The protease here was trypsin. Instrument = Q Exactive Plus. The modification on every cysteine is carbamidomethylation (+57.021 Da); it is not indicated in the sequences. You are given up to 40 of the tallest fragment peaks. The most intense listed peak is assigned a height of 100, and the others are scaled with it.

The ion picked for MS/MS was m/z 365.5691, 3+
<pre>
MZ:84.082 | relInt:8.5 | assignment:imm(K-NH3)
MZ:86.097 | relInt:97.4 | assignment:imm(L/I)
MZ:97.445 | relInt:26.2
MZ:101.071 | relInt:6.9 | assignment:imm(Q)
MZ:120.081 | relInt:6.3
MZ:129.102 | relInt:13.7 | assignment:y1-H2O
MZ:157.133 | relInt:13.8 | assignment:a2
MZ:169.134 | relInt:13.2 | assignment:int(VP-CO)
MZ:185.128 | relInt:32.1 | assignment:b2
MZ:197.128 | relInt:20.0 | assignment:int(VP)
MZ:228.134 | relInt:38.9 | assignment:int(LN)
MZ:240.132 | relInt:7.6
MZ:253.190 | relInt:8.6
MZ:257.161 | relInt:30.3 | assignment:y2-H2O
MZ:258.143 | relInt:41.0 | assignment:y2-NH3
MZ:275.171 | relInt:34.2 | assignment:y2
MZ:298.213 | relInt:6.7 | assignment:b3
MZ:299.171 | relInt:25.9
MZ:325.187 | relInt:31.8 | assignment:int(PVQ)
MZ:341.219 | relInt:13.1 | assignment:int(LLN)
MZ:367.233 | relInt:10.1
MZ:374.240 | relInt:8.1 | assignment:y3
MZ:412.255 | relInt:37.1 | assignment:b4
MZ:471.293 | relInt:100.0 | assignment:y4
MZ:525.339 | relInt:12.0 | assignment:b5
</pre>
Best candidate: ALLNLVPVQK (secure)
Molecular formula: C51H91N13O13; Calculated mass: 1093.6859 Da; Explained intensity: 87%; Order not shown by the fragments: A1-L2, Q9-K10